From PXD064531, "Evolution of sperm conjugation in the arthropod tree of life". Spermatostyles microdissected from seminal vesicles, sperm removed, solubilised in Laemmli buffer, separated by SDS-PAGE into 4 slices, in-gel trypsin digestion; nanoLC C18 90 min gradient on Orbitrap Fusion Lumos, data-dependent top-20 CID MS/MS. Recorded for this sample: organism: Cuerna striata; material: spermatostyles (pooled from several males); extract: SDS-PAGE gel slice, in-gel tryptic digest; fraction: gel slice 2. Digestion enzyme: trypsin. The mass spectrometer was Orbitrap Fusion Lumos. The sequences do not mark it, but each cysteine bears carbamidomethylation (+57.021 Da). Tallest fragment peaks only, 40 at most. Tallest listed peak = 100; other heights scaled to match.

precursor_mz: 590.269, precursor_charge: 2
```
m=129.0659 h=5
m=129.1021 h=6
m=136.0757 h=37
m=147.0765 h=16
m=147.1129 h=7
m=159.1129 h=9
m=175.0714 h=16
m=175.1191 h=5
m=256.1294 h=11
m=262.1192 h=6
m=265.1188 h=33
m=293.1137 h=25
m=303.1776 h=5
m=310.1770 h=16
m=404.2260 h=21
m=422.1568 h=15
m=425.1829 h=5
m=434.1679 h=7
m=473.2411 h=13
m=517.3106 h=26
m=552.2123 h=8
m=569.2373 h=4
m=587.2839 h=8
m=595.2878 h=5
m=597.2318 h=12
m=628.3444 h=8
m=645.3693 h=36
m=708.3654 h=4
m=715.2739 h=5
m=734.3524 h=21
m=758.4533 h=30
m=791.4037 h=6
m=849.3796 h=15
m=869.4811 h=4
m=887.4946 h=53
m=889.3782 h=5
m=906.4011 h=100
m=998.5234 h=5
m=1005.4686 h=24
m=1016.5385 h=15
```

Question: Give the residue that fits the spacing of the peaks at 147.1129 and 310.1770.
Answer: The match is tyrosine (Y): gap 163.0641, residue mass 163.0633.

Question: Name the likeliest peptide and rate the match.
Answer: SSVGDFNYYK (0.99)

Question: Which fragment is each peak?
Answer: y1 (147.11), y2 (310.18), y3 (473.24), y4 (587.28), y5 (734.35), y6 (849.38), y7 (906.40), y8 (1005.47), b2 (175.07), y1-H2O (129.10), y7-NH3 (889.38), b3-H2O (256.13), a2 (147.08), int(FN) (262.12), int(FNY) (425.18), int(GDFN) (434.17), immonium Y (136.08)
Another precursor seems to contribute: YEELQITAGR (2+, m/z 590.30): y1 (175.12), b2 (293.11), y3 (303.18), y4 (404.23), b3 (422.16), y5 (517.31), y6 (645.37), y7 (758.45), y8 (887.49), y9 (1016.54)